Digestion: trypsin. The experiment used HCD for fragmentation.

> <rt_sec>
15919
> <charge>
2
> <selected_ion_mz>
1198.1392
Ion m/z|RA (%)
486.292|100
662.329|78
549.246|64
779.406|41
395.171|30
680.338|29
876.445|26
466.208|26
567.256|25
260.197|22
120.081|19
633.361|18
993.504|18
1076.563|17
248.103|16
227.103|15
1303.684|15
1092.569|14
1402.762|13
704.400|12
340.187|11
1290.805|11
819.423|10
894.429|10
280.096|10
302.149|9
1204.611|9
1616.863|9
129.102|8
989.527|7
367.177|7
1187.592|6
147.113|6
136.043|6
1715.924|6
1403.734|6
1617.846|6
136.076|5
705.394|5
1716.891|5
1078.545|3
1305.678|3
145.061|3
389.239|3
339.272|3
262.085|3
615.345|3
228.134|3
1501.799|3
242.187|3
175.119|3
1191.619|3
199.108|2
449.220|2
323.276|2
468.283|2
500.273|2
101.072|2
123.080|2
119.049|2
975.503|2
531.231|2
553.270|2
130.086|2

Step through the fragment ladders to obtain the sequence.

The precursor appears at m/z 1198.1392 with charge 2+; its neutral mass is 2394.264 Da.

Series: y; read from: C-terminus; start: water plus a proton (19.018):
y1 147.113: +128.095 = K
y2 260.197: +113.084 = L/I
y3 389.239: +129.042 = E
y4 486.292: +97.053 = P
y5 633.361: +147.069 = F
y6 704.400: +71.039 = A
y7 819.423: +115.023 = D
y8 876.445: +57.022 = G
y9 989.527: +113.082 = L/I
y10 1076.563: +87.036 = S
y11 1204.611: +128.048 = Q
y12 1303.684: +99.073 = V
y13 1402.762: +99.078 = V
y15 1616.863: +214.101 = tentatively D + V, order unknown
y16 1715.924: +99.061 = V
From the final y ion to the full peptide (MH+): 679.35 = unidentified residues

The b-ion series, read from the N-terminus, with a start of 1.007 (one proton):
b ion 248.103: +247.096 = unidentified residues
b ion 395.171: +147.068 = F
b ion 466.208: +71.037 = A
b ion 567.256: +101.048 = T
b ion 680.338: +113.082 = L/I
b ion 779.406: +99.068 = V
b ion 894.429: +115.023 = D
b ion 993.504: +99.075 = V
b ion 1092.569: +99.065 = V

Result: <gap 247.096>FATLVDVVVQSLGDAFPELK, incomplete where a mass is shown. L = Leu or Ile.

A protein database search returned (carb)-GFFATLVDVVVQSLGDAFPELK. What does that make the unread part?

247.096: (carb)-GF, 247.096 by calculation
Its calculated mass is 2394.247 Da, and the precursor gives 2394.264.

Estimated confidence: 99%
Explained peaks: [(486.292, "y4"), (662.329, "b6-18"), (549.246, "b5-18"), (779.406, "b7"), (395.171, "b3"), (680.338, "b6"), (876.445, "y8"), (466.208, "b4"), (567.256, "b5"), (260.197, "y2"), (120.081, "Imm-F"), (633.361, "y5"), (993.504, "b9"), (1076.563, "y10"), (248.103, "b2"), (227.103, "internal PE"), (1303.684, "y12"), (1092.569, "b10"), (1402.762, "y13"), (704.400, "y6"), (340.187, "internal PEL"), (819.423, "y7"), (894.429, "b8"), (1204.611, "y11"), (1616.863, "y15"), (129.102, "y1-18"), (989.527, "y9"), (367.177, "a3"), (1187.592, "y11-17"), (147.113, "y1"), (1715.924, "y16"), (389.239, "y3"), (615.345, "y5-18"), (228.134, "internal VQ"), (242.187, "y2-18"), (199.108, "internal PE-28"), (468.283, "y4-18"), (101.072, "Imm-Q"), (975.503, "b9-18"), (130.086, "y1-17")]